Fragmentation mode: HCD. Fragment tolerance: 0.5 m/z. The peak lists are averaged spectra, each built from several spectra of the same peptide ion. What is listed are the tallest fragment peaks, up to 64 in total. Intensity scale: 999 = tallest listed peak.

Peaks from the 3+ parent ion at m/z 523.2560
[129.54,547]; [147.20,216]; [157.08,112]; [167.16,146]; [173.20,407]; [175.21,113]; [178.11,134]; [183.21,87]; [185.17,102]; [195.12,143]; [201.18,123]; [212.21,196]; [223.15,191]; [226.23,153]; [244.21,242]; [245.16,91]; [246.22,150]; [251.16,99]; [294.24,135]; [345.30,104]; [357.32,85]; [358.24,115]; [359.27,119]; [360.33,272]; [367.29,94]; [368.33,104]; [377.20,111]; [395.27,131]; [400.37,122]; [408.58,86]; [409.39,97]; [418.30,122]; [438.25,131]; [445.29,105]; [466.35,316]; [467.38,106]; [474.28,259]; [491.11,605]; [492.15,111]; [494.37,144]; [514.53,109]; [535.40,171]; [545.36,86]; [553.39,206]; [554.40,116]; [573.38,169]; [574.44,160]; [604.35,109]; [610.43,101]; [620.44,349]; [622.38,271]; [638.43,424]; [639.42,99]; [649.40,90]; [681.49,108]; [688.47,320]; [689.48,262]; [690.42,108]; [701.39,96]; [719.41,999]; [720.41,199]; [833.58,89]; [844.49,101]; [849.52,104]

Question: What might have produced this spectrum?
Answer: SIGHVGSPNPSC[+57.0215]EVK
Est. probability: 0.99
Other possibilities: -

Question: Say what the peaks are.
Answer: 147.20 -> y1+, 246.22 -> y2+, 535.40 -> y4+, 622.38 -> y5+, 719.41 -> y6+, 201.18 -> b2+, 395.27 -> b4+, 494.37 -> b5+, 638.43 -> b7+, 368.33 -> b8++, 849.52 -> b9+, 357.32 -> y3-H2O+, 358.24 -> y3-NH3+, 604.35 -> y5-H2O+, 701.39 -> y6-H2O+, 183.21 -> b2-H2O+, 620.44 -> b7-H2O+, 173.20 -> a2+, 367.29 -> a4+, 639.42 -> b7+ isotope, 720.41 -> y6+ isotope